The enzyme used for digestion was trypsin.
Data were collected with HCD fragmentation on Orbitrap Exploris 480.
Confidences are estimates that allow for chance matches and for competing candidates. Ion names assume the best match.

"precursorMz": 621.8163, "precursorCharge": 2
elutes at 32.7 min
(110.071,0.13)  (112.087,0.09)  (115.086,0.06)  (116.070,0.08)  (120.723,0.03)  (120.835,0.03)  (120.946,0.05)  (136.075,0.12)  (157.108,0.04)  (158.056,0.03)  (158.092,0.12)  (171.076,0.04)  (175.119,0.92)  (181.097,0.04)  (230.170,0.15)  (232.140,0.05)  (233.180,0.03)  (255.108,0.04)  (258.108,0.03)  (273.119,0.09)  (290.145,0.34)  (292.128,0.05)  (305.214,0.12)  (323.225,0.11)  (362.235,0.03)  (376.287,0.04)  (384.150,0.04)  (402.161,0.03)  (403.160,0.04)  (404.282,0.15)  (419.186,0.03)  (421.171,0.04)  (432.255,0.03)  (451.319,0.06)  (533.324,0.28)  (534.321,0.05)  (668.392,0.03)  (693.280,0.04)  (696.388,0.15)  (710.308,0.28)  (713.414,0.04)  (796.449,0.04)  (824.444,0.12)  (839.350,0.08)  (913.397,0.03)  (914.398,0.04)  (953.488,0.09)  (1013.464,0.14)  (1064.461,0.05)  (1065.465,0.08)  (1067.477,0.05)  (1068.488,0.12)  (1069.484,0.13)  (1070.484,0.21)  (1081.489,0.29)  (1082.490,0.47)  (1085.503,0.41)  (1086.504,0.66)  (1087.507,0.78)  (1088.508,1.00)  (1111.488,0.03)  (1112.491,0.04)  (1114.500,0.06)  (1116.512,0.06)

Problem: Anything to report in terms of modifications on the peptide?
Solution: Yes. The peptide carries the following: a TMTpro tag on the N-terminus.

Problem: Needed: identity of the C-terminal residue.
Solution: Arginine, i.e. R.

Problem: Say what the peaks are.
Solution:
| m/z | ion |
|---|---|
| 175.119 | y1 |
| 290.145 | y2 |
| 419.186 | y3 |
| 710.308 | y5 |
| 839.350 | y6 |
| 404.282 | b1 |
| 533.324 | b2 |
| 696.388 | b3 |
| 824.444 | b4 |
| 953.488 | b5 |
| 157.108 | y1-H2O |
| 158.092 | y1-NH3 |
| 273.119 | y2-NH3 |
| 402.161 | y3-NH3 |
| 693.280 | y5-NH3 |
| 376.287 | a1 |
| 668.392 | a3 |
| 796.449 | a4 |
| 403.160 | internal EYQ-H2O |
| 421.171 | internal EYQ |
| 112.087 | R-NH3 immonium |
| 136.075 | Y immonium |
| 305.214 | intact tag |

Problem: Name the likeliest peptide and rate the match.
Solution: {"(tmtpro)-VEYQEDR": 0.99}

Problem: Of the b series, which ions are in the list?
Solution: b1, b2, b3, b4 and b5.